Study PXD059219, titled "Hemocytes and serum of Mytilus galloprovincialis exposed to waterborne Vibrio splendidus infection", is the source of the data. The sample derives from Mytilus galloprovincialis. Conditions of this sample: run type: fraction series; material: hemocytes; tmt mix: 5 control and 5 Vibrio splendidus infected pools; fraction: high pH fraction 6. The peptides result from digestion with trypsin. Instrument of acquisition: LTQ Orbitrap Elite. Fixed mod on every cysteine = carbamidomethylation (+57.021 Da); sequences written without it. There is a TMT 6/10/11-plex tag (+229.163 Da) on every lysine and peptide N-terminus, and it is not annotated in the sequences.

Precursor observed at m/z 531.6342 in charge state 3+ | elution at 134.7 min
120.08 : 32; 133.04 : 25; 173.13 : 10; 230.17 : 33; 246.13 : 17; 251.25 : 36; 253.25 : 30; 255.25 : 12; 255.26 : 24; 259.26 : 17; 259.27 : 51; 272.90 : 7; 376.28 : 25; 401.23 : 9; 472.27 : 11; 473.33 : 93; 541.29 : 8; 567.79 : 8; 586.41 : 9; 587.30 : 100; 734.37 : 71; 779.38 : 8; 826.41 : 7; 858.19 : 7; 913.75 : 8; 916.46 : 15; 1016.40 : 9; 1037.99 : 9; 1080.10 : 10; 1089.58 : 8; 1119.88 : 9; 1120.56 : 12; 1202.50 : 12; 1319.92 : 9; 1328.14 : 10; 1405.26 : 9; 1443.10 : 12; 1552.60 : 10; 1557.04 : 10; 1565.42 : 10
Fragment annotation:
ion	m/z
y1	376.28
y2	473.33
y3	586.41
b3	401.23
b4	472.27
b5	587.30
b6	734.37
b9	1120.56
Imm-F	120.08
Imm-C(cam)	133.04
whole tag	230.17
Rank 1: GGGAN[+0.9840]FLCLPK
Assignment confidence: almost certain
Chemical formula: C66[13C]8H119N15[15N]2O19S
Calculated monoisotopic mass: 1591.8798 Da
Precursor mass error: +0.6 ppm
Matched intensity: 52%
Backbone bonds with an ion: 7 of 10
Residues the ladder does not order: G1-G3, L7-C8